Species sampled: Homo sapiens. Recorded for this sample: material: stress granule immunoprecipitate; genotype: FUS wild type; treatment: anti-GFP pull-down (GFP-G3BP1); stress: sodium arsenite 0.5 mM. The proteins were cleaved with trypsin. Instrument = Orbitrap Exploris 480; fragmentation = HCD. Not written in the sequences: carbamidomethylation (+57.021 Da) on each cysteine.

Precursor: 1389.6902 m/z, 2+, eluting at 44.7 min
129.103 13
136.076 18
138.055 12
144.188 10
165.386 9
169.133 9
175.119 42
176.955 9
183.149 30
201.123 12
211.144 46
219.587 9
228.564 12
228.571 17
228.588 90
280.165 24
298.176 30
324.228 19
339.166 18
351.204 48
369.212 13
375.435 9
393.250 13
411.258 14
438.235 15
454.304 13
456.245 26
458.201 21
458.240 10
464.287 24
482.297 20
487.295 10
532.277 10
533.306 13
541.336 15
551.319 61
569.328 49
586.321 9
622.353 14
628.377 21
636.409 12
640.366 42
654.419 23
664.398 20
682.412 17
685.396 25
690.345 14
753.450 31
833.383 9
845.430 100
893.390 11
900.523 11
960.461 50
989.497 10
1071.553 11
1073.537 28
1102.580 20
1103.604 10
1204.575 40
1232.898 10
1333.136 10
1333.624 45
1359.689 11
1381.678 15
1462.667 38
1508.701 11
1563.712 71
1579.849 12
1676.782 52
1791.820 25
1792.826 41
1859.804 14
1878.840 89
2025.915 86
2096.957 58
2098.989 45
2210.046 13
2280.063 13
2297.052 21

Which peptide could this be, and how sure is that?
LPLSASLAFSDLTEEMLDCGPSGLVR 0.99

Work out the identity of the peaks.
y1 175.119; a2 183.149; LS internal 201.123; b2 211.144; PLS-H2O internal 280.165; PLS internal 298.176; b3 324.228; PLSA internal 369.212; b4-H2O 393.250; b4 411.258; a5 454.304; PLSAS internal 456.245; b5-H2O 464.287; b5 482.297; a6 541.336; b6-H2O 551.319; b6 569.328; y6 628.377; a7 654.419; b7-H2O 664.398; b7 682.412; y7 685.396; b8 753.450; y8 845.430; b9 900.523; y9 960.461; y10 1073.537; b11 1102.580; y11 1204.575; y25++ 1333.136; y12 1333.624; y13 1462.667; y14 1563.712; y15 1676.782; y16 1791.820; y16 13C 1792.826; y17 1878.840; y18 2025.915; y19 2096.957; y20 2210.046; y21-NH3 2280.063; y21 2297.052

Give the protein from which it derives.
Microtubule cross-linking factor 2 (MTCL2, O94964), residues 191 to 216.

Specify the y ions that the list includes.
y1, y6, y7, y8, y9, y10, y11, y12, y13, y14, y15, y16, y17, y18, y19, y20, y21 and y25.